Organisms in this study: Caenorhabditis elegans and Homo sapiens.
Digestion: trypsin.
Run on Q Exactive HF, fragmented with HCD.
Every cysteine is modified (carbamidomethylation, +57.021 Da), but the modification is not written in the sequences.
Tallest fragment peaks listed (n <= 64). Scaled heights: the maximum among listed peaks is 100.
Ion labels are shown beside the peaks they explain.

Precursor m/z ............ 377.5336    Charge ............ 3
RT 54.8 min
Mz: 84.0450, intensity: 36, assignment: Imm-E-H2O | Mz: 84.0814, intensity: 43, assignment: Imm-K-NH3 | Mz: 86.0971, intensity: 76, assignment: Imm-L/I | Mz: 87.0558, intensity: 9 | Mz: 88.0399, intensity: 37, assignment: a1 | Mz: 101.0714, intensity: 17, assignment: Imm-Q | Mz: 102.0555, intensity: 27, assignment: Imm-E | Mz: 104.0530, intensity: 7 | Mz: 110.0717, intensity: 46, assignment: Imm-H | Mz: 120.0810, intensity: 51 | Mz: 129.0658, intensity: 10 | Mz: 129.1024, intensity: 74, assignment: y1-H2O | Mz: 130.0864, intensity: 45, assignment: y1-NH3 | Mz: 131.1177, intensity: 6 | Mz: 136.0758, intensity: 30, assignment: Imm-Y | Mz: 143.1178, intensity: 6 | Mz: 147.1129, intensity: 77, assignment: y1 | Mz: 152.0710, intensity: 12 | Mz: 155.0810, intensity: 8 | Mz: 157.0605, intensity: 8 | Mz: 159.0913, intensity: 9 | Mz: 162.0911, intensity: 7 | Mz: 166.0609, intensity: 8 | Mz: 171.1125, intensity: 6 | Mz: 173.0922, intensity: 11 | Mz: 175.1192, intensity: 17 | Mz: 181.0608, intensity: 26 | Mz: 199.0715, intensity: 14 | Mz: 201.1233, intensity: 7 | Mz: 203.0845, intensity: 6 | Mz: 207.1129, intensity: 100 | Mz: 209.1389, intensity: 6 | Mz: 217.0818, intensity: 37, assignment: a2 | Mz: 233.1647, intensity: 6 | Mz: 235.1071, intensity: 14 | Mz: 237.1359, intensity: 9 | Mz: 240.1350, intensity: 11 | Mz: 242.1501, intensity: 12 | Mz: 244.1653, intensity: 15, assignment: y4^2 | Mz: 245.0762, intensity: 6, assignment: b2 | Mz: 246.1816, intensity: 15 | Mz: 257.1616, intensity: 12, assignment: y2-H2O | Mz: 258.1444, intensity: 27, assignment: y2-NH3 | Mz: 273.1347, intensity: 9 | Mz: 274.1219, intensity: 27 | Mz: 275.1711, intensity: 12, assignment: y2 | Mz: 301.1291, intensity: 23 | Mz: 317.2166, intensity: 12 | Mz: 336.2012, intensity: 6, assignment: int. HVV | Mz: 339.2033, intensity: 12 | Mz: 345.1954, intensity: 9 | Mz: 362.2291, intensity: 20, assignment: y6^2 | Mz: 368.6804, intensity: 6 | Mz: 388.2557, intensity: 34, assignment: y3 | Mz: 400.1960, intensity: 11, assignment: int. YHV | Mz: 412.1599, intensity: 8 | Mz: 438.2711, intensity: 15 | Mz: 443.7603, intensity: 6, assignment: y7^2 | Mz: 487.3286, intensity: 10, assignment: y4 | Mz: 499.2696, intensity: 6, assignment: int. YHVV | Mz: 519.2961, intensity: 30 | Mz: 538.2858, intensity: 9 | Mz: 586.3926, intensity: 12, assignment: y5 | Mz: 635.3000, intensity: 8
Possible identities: {"DEYHVVLQK": "99%"}
Mods: none
Elemental formula: C51H79N13O16
Theoretical neutral mass: 1129.5768 Da
Error: +1.9 ppm
Bonds covered: 7 of 8
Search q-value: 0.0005
Organism: Caenorhabditis elegans
Neutral mass: 1129.579 Da
Order taken from the database: D1-E2